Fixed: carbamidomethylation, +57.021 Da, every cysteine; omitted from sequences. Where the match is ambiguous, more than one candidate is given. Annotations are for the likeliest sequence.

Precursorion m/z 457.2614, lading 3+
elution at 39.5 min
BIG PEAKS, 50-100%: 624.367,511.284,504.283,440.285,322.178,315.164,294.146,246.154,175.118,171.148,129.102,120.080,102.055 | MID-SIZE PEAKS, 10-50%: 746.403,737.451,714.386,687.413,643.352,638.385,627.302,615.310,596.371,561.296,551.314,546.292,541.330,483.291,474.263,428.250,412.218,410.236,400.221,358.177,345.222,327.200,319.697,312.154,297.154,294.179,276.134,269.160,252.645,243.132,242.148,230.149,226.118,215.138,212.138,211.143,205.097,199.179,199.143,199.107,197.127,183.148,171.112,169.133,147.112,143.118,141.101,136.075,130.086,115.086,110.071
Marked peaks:
440.285: y4-CH4SO
129.102: y1-H2O
511.284: b5
504.283: y4
294.146: y2
315.164: b3
624.367: b6
102.055: imm(E)
230.149: y2-CH4SO
297.154: b3-H2O
412.218: b4
147.112: y1
130.086: y1-NH3
358.177: internal PIM(ox)
276.134: y2-H2O
615.310: y5-H2O
746.403: y6
596.371: a6
252.645: y4²⁺
312.154: internal DPV
737.451: b7
483.291: a5
Peptide call: KADPVLLEPIM(ox)K
Estimated probability: 99%
Modified residues: oxidation on M11; Elemental formula: C62H108N14O18S; Calculated mass: 1368.7687 Da; Error: -4.6 ppm; Matched intensity: 45%; Backbone bonds with an ion: 8 of 11; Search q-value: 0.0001; Species: Nitrospira moscoviensis; Residues the ladder does not order: K1-D3, P9-I10

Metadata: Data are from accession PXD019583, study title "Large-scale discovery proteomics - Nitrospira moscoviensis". The sample was taken from Nitrospira moscoviensis. Conditions of this sample: run type: fraction series; strain: M-1; genome: NZ_CP011801.1; material: cells; medium: NOB mineral salts medium with nitrite; setting: membrane bioreactor, steady state; extract: soluble protein fraction, high pH reversed-phase fractionated; fraction: high pH fraction 4. Digestion enzyme: trypsin. MS instrument: Q Exactive.